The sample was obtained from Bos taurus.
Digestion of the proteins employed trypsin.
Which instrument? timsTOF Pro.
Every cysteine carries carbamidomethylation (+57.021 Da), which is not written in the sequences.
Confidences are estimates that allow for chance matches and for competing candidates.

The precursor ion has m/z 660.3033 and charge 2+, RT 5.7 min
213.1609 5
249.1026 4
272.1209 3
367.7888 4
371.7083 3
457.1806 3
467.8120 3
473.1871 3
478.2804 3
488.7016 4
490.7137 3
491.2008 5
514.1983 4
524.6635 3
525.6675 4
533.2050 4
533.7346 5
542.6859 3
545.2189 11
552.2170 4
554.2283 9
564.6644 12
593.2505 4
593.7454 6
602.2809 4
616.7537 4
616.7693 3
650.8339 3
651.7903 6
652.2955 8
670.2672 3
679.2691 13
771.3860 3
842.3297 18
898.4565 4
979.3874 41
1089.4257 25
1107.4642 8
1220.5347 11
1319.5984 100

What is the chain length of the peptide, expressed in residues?
It contains 10 residues.

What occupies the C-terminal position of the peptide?
K (lysine).

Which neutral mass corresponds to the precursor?
In daltons, 1318.592, from (m/z − 1.00728) × 2.

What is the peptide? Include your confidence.
VLQHYQECDK
Probability: 99%

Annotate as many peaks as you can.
[(213.1609, "b2+"), (478.2804, "b4+"), (533.2050, "y4-H2O+"), (545.2189, "y8-H2O++"), (554.2283, "y8++"), (651.7903, "parent-NH3++"), (652.2955, "parent-NH3++ isotope"), (679.2691, "y5+"), (842.3297, "y6+"), (898.4565, "b7+"), (979.3874, "y7+"), (1089.4257, "y8-H2O+"), (1107.4642, "y8+"), (1220.5347, "y9+"), (1319.5984, "parent+")]